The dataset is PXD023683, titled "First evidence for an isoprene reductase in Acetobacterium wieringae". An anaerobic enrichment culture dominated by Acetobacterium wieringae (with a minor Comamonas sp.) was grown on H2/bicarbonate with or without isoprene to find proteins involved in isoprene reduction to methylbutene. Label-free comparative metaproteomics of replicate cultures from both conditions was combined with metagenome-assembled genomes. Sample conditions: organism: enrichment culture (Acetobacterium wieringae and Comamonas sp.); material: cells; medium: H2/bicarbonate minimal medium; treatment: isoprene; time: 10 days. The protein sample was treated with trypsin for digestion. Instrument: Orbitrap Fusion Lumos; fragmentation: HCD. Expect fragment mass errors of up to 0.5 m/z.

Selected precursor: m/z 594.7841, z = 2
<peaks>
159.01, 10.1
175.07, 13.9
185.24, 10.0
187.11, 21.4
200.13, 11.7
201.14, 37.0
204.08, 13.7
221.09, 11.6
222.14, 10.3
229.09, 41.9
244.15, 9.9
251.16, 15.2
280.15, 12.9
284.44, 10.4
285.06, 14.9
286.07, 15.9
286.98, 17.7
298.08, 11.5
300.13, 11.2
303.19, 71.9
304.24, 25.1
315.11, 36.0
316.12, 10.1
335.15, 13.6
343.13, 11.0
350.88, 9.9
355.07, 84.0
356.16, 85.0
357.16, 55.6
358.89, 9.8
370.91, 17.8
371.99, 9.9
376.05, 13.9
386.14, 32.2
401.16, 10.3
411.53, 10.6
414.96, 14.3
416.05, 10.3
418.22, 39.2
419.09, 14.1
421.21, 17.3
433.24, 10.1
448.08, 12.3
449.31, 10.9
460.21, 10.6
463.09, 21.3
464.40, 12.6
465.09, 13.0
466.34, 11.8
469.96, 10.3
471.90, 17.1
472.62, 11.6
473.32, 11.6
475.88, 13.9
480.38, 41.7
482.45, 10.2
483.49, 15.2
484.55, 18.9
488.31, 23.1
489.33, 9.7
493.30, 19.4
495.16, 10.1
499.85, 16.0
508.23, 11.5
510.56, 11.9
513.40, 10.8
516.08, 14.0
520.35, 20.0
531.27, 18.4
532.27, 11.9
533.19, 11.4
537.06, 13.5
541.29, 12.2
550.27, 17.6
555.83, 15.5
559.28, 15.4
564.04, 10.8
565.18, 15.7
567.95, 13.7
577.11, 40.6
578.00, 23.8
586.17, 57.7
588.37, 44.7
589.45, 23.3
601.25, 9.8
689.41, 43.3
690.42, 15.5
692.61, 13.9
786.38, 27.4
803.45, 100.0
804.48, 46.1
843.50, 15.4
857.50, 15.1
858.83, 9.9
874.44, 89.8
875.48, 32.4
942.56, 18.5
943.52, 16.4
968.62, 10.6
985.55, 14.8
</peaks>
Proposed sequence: ADQANTGLDQR (confidence 0.99)
Modified residues: none | Elemental formula: C46H77N17O20 | Theoretical neutral mass: 1187.5531 Da | Bond coverage: 9 of 10 | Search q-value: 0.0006 | Measured neutral mass: 1187.554 Da | Residues whose order the peaks leave open: A1-D2
Fragment ions: y1 (175.07), y2 (303.19), y3 (418.22), y4 (531.27), y5 (588.37), y6 (689.41), y7 (803.45), y8 (874.44), b2 (187.11), b3 (315.11), b4 (386.14), b6 (601.25), y3-NH3 (401.16), y7-NH3 (786.38), b3-NH3 (298.08), a2 (159.01), parent-H2O^2+ (586.17), y3 13C (419.09), y5 13C (589.45), y6 13C (690.42), y7 13C (804.48), y8 13C (875.48)